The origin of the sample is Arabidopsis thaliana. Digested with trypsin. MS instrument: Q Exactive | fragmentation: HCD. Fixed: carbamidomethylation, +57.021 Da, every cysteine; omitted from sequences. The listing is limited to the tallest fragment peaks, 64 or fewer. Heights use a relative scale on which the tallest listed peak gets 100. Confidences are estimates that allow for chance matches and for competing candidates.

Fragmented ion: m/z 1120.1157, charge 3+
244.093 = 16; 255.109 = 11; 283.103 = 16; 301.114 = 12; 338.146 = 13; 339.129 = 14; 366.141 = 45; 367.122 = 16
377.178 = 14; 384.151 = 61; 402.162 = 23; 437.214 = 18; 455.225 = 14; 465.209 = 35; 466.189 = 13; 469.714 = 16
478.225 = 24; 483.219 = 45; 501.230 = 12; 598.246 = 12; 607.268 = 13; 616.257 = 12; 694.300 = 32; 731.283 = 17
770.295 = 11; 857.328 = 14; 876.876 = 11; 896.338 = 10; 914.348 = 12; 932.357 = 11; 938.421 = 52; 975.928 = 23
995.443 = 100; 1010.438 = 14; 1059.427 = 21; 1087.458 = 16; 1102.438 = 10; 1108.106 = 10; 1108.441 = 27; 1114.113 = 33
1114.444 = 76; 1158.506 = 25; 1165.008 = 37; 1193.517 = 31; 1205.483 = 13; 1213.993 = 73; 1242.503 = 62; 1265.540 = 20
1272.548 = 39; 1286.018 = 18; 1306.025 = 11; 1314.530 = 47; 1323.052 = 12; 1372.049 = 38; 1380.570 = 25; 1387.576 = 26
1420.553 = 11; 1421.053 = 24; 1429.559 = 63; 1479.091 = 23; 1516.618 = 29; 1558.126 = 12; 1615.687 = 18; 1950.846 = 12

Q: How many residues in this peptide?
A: Residue count: 31.

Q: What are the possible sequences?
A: ENGTVDDGSGPPDS[Phospho]PTHVEDNYGPFSETSDR
Confidence: firm
Alternative assignments: nothing close

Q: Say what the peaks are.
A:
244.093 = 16 b2; 255.109 = 11 unknown; 283.103 = 16 b3-H2O; 301.114 = 12 b3; 338.146 = 13 unknown; 339.129 = 14 unknown; 366.141 = 45 unknown; 367.122 = 16 unknown
377.178 = 14 y3; 384.151 = 61 b4-H2O; 402.162 = 23 b4; 437.214 = 18 unknown; 455.225 = 14 unknown; 465.209 = 35 unknown; 466.189 = 13 unknown; 469.714 = 16 y8^2+
478.225 = 24 y4; 483.219 = 45 b5-H2O; 501.230 = 12 b5; 598.246 = 12 b6-H2O; 607.268 = 13 y5; 616.257 = 12 b6; 694.300 = 32 y6; 731.283 = 17 b7
770.295 = 11 b8-H2O; 857.328 = 14 b9-H2O; 876.876 = 11 y15^2+; 896.338 = 10 unknown; 914.348 = 12 b10-H2O; 932.357 = 11 b10; 938.421 = 52 y8; 975.928 = 23 y17^2+
995.443 = 100 y9; 1010.438 = 14 y18-H3PO4^2+; 1059.427 = 21 y18^2+; 1087.458 = 16 prec-H3PO4^3+; 1102.438 = 10 unknown; 1108.106 = 10 unknown; 1108.441 = 27 unknown; 1114.113 = 33 prec-H2O^3+
1114.444 = 76 prec-NH3^3+; 1158.506 = 25 y10; 1165.008 = 37 y21-H3PO4^2+; 1193.517 = 31 y22-H3PO4^2+; 1205.483 = 13 y21-NH3^2+; 1213.993 = 73 y21^2+; 1242.503 = 62 y22^2+; 1265.540 = 20 y24-H3PO4^2+
1272.548 = 39 y11; 1286.018 = 18 y23^2+; 1306.025 = 11 y24-NH3^2+; 1314.530 = 47 y24^2+; 1323.052 = 12 y25-H3PO4^2+; 1372.049 = 38 y25^2+; 1380.570 = 25 y26-H3PO4^2+; 1387.576 = 26 y12
1420.553 = 11 y26-H2O^2+; 1421.053 = 24 y26-NH3^2+; 1429.559 = 63 y26^2+; 1479.091 = 23 y27^2+; 1516.618 = 29 y13; 1558.126 = 12 y29^2+; 1615.687 = 18 y14; 1950.846 = 12 y17

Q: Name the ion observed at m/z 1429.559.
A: The peak at m/z 1429.559 belongs to y26^2+, i.e. the last 26 residues (DDGSGPPDSPTHVEDNYGPFSETSDR), charge 2+.

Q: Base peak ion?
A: That's y9 at m/z 995.443, in other words the last 9 residues (GPFSETSDR), charge 1+.